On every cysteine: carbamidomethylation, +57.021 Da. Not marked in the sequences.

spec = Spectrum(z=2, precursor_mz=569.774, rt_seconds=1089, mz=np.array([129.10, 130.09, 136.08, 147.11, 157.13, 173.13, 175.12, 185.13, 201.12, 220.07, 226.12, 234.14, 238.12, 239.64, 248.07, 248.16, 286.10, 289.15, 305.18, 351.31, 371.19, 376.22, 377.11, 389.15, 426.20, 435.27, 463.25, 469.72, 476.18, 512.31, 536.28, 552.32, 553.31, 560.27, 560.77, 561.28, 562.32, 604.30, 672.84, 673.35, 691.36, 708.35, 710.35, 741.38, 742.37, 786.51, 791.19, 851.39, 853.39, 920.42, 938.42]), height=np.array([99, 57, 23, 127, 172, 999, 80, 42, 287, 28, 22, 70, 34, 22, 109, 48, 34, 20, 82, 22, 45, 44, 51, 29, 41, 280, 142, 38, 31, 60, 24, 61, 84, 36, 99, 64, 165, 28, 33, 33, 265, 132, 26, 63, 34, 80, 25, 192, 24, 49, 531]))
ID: SLSCEVSAASK
Assignment confidence: secure, 99%
Other possibilities: none
PTMs: only the fixed ones; Formula: C45H79N13O19S; Bonds covered: 9 of 10; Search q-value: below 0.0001; Protein: Folliculin (flcn-1, S6FMZ4); Location: 139-149; Species: Caenorhabditis elegans
Fragment assignments: [(129.10, "y1-H2O"), (130.09, "y1-NH3"), (147.11, "y1"), (173.13, "a2"), (201.12, "b2"), (220.07, "SC-CO internal"), (234.14, "y2"), (248.07, "SC internal"), (305.18, "y3"), (376.22, "y4"), (377.11, "SCE internal"), (389.15, "CEV internal"), (426.20, "y8 2+"), (463.25, "y5"), (469.72, "y9 2+"), (476.18, "SCEV internal"), (560.77, "precursor-H2O 2+"), (562.32, "y6"), (673.35, "y7-H2O"), (691.36, "y7"), (851.39, "y8"), (920.42, "y9-H2O"), (938.42, "y9")]

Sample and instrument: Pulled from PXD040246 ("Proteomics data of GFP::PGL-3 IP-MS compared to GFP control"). Source organism: Caenorhabditis elegans. Experimental condition: material: embryos; treatment: heat stress (26 °C); extract: GFP-Trap immunoprecipitation. Proteins were digested with trypsin. Fragmentation was carried out by HCD, with Orbitrap Exploris 480 as the instrument.